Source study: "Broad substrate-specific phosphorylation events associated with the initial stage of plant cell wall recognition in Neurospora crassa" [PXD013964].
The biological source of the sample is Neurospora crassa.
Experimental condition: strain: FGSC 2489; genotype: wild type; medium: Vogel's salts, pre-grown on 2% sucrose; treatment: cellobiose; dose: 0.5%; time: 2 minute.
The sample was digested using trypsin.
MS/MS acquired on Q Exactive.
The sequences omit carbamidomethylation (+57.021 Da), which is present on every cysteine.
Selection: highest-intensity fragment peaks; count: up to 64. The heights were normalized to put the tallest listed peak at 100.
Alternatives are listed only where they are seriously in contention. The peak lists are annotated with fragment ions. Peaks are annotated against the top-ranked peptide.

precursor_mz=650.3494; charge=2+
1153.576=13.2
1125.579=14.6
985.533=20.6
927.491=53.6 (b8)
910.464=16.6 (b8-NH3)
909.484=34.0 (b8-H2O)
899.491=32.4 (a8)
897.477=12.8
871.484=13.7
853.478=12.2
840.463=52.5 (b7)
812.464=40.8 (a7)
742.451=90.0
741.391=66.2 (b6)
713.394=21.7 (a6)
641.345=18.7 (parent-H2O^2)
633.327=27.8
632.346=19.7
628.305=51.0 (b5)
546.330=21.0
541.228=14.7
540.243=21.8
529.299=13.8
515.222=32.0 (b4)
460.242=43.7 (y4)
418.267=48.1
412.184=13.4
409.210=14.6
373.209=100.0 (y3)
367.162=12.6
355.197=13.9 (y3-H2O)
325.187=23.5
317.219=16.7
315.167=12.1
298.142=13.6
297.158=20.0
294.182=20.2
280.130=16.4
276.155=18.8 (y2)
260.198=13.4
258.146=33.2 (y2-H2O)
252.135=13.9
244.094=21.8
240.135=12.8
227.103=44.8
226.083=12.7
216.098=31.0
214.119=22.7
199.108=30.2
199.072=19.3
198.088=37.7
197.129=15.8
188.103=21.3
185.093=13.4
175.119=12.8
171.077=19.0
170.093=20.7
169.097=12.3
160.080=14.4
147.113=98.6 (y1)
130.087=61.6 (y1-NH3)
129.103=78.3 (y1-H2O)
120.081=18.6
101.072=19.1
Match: NRDEIIVSPEK
Certainty: 0.99
PTMs: none
Molecular formula: C55H94N16O20
Precursor mass error: +0.9 ppm
Backbone bonds with an ion: 7 of 10
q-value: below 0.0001
Protein: Acireductone dioxygenase (adi1, Q7RXR1)
Location: 55-65
Taxon: Neurospora crassa
Neutral mass: 1298.684 Da